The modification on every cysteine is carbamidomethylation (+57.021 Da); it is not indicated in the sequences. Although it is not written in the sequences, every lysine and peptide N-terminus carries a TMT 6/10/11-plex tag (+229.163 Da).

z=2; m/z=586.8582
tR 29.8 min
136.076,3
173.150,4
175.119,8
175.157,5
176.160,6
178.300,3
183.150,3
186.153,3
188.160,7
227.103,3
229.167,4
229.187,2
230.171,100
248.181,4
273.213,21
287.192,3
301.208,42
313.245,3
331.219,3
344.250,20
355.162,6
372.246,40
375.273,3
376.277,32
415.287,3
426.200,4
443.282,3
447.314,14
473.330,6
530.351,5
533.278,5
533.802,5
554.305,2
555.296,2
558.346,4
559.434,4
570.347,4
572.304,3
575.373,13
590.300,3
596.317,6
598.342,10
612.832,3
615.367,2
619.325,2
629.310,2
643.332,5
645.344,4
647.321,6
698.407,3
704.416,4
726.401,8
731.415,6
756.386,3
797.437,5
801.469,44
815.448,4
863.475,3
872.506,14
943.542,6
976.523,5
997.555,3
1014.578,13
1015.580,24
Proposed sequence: AAPEQAK [99%]
Chemical formula: C46[13C]8H91N11[15N]2O15
Calculated mass: 1171.6967 Da
Explained intensity: 66%
Backbone bonds with an ion: 6 of 6
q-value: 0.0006
From protein: Centrosomal protein of 170 kDa protein B (Cep170b, Q80U49)
Residues: 1143-1149
Protein's organism: Mus musculus
Precursor neutral mass: 1171.702 Da
Residues whose order the peaks leave open: none
Matched peaks: 376.277 -> y1 | 447.314 -> y2 | 575.373 -> y3 | 704.416 -> y4 | 801.469 -> y5 | 872.506 -> y6 | 301.208 -> b1 | 372.246 -> b2 | 598.342 -> b4 | 726.401 -> b5 | 797.437 -> b6 | 558.346 -> y3-NH3 | 273.213 -> a1 | 344.250 -> a2 | 570.347 -> a4 | 698.407 -> a5 | 227.103 -> internal-PE | 355.162 -> internal-PEQ | 426.200 -> internal-APEQ | 230.171 -> cleaved tag

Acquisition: Taxonomy: Mus musculus. Protease: trypsin. Source instrument: Orbitrap Fusion Lumos.